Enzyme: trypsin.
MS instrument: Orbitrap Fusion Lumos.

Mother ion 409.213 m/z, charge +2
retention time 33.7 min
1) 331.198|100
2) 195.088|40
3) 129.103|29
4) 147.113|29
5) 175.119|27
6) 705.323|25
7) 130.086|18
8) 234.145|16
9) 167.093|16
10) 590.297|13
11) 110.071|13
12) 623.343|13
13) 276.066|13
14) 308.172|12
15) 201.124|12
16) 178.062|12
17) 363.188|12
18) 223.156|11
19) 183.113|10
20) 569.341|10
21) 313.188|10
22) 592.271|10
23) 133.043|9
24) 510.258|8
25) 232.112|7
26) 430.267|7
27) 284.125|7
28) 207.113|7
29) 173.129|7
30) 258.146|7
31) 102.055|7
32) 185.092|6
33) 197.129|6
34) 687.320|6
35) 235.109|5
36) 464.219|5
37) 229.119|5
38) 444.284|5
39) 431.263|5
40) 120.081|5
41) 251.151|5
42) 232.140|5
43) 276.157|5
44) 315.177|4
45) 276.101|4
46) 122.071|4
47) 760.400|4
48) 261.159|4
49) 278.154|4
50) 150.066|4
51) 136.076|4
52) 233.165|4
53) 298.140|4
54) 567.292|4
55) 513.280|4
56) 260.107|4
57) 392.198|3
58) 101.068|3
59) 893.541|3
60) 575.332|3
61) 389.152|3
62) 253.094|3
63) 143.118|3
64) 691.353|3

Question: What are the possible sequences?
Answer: GHLFSEK (99%)

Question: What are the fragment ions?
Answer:
m/z 195.088: b2
m/z 129.103: y1-H2O
m/z 147.113: y1
m/z 130.086: y1-NH3
m/z 167.093: a2
m/z 110.071: imm. H
m/z 623.343: y5
m/z 308.172: b3
m/z 363.188: y3
m/z 510.258: y4
m/z 258.146: y2-H2O
m/z 102.055: imm. E
m/z 120.081: imm. F
m/z 276.157: y2
m/z 760.400: y6
Apparently also in the isolation window: LDC[Carbamidomethyl]VPSK/2 at m/z 409.71, with b2 229.119, y2 234.145, y3 331.198, b3 389.152, y4 430.267, y5 590.297, y6 705.323